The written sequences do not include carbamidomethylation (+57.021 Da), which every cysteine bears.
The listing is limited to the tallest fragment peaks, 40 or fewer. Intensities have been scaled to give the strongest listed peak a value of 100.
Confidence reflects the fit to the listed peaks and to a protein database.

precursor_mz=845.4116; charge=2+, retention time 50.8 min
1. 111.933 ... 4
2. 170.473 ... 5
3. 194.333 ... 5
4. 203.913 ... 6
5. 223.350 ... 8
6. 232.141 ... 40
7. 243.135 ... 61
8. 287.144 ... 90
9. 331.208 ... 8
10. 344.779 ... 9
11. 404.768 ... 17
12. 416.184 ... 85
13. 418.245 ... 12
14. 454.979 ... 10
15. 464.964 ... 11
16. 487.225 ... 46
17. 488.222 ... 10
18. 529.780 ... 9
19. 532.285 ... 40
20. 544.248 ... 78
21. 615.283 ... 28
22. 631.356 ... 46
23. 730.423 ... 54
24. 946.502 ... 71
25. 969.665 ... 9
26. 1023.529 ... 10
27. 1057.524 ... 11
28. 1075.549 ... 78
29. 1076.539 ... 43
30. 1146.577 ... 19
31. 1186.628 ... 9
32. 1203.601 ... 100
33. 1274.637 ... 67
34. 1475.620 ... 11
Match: (ac)-MLEAGAETDVVNSVGR
Match confidence: very strong, 99%
Modifications: acetylation on the N-terminus
Chemical formula: C69H116N20O27S
Theoretical neutral mass: 1688.8039 Da
Protein's organism: Homo sapiens
Residues whose order the peaks leave open: M1-L2, T8-D9, G15-R16
Peak labels:
1. 111.933 ... 4 "unassigned"
2. 170.473 ... 5 "unassigned"
3. 194.333 ... 5 "unassigned"
4. 203.913 ... 6 "unassigned"
5. 223.350 ... 8 "unassigned"
6. 232.141 ... 40 "y2"
7. 243.135 ... 61 "int(LE)"
8. 287.144 ... 90 "b2"
9. 331.208 ... 8 "y3"
10. 344.779 ... 9 "unassigned"
11. 404.768 ... 17 "unassigned"
12. 416.184 ... 85 "b3"
13. 418.245 ... 12 "y4"
14. 454.979 ... 10 "unassigned"
15. 464.964 ... 11 "unassigned"
16. 487.225 ... 46 "b4"
17. 488.222 ... 10 "unassigned"
18. 529.780 ... 9 "unassigned"
19. 532.285 ... 40 "y5"
20. 544.248 ... 78 "b5"
21. 615.283 ... 28 "b6"
22. 631.356 ... 46 "y6"
23. 730.423 ... 54 "y7"
24. 946.502 ... 71 "y9"
25. 969.665 ... 9 "unassigned"
26. 1023.529 ... 10 "unassigned"
27. 1057.524 ... 11 "y10-H2O"
28. 1075.549 ... 78 "y10"
29. 1076.539 ... 43 "unassigned"
30. 1146.577 ... 19 "y11"
31. 1186.628 ... 9 "unassigned"
32. 1203.601 ... 100 "y12"
33. 1274.637 ... 67 "y13"
34. 1475.620 ... 11 "unassigned"

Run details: In terms of species, the sample is from Homo sapiens. Ions fragmented via HCD.